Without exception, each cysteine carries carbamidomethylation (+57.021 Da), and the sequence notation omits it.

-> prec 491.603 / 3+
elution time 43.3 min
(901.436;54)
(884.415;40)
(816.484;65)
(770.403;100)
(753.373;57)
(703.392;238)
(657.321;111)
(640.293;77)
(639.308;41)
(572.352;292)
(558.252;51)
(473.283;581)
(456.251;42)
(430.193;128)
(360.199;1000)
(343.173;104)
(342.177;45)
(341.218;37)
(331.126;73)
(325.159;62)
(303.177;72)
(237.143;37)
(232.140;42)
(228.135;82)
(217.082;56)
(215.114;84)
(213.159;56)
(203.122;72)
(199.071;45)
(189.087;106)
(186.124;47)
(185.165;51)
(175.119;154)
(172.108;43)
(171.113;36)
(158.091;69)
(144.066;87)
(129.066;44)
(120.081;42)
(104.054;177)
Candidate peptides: {"DTNVQVLMVLGAGR": 0.99}
Elemental formula: C62H109N19O20S | Calculated mass: 1471.7817 Da | Bonds covered: 12 of 13 | Order taken from the database: D1-T2
Assignments:
(901.436;54) unknown
(884.415;40) b8-NH3+
(816.484;65) unknown
(770.403;100) b7+
(753.373;57) b7-NH3+
(703.392;238) y7+
(657.321;111) b6+
(640.293;77) b6-NH3+
(639.308;41) b6-H2O+
(572.352;292) y6+
(558.252;51) b5+
(473.283;581) y5+
(456.251;42) unknown
(430.193;128) b4+
(360.199;1000) y4+
(343.173;104) y4-NH3+
(342.177;45) int. NVQ
(341.218;37) int. QVL
(331.126;73) b3+
(325.159;62) unknown
(303.177;72) y3+
(237.143;37) y5++
(232.140;42) y2+
(228.135;82) int. VQ
(217.082;56) b2+
(215.114;84) y2-NH3+
(213.159;56) int. VL
(203.122;72) unknown
(199.071;45) b2-H2O+
(189.087;106) a2+
(186.124;47) unknown
(185.165;51) int. VL-CO
(175.119;154) y1+
(172.108;43) unknown
(171.113;36) int. LG
(158.091;69) y1-NH3+
(144.066;87) unknown
(129.066;44) int. GA
(120.081;42) unknown
(104.054;177) Imm-M

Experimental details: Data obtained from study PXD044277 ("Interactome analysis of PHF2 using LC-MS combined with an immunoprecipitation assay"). Species sampled: Homo sapiens. Conditions of this sample: strain: HepG2; material: cells; genotype: overexpression of Flag/SBP-tagged PHF2; extract: anti-Flag affinity pull-down; treatment: bait: Flag/SBP-PHF2. Digested with trypsin. Note that the data were acquired on Q Exactive with HCD fragmentation.